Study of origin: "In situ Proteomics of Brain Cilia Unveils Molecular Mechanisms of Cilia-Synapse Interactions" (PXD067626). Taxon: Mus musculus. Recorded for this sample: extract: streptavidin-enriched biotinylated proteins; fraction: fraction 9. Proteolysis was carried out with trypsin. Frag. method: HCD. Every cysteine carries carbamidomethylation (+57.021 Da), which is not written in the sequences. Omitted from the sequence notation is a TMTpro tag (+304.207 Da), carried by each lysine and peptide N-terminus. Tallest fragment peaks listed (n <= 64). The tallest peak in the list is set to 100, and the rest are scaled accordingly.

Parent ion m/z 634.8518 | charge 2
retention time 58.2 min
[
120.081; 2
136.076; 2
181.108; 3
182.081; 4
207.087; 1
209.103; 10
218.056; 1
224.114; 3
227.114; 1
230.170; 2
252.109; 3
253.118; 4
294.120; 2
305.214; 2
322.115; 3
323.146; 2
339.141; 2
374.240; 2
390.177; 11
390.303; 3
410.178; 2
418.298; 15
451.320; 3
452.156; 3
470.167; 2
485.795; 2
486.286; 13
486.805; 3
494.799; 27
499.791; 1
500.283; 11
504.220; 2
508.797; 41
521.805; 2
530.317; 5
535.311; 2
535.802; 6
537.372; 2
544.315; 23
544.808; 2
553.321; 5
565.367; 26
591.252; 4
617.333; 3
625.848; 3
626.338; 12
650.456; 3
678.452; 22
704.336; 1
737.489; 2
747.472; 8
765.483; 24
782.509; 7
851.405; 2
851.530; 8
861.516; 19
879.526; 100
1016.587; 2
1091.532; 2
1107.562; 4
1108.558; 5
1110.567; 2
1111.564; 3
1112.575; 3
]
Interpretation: LFISNHAY
Assignment confidence: high, 99%
Other contenders: none in contention
Modified residues: only the fixed ones
Precursor error: +0.4 ppm
Bonds covered: 7 of 7
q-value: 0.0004
Observed mass: 1267.689 Da
Order not shown by the fragments: none
Peak assignments:
  182.081 y(1)
  253.118 y(2)
  390.177 y(3)
  504.220 y(4)
  591.252 y(5)
  704.336 y(6)
  851.405 y(7)
  418.298 b(1)
  565.367 b(2)
  678.452 b(3)
  765.483 b(4)
  879.526 b(5)
  1016.587 b(6)
  508.797 b(6) 2+
  544.315 b(7) 2+
  747.472 b(4)-H2O
  861.516 b(5)-H2O
  499.791 b(6)-H2O 2+
  500.283 b(6)-NH3 2+
  535.311 b(7)-H2O 2+
  535.802 b(7)-NH3 2+
  390.303 a(1)
  537.372 a(2)
  650.456 a(3)
  737.489 a(4)
  851.530 a(5)
  625.848 prec-H2O 2+
  626.338 prec-NH3 2+
  181.108 int. HA-CO
  209.103 int. HA
  224.114 int. NH-CO
  252.109 int. NH
  323.146 int. NHA
  339.141 int. SNH
  410.178 int. SNHA
  120.081 F immonium
  136.076 Y immonium
  305.214 intact tag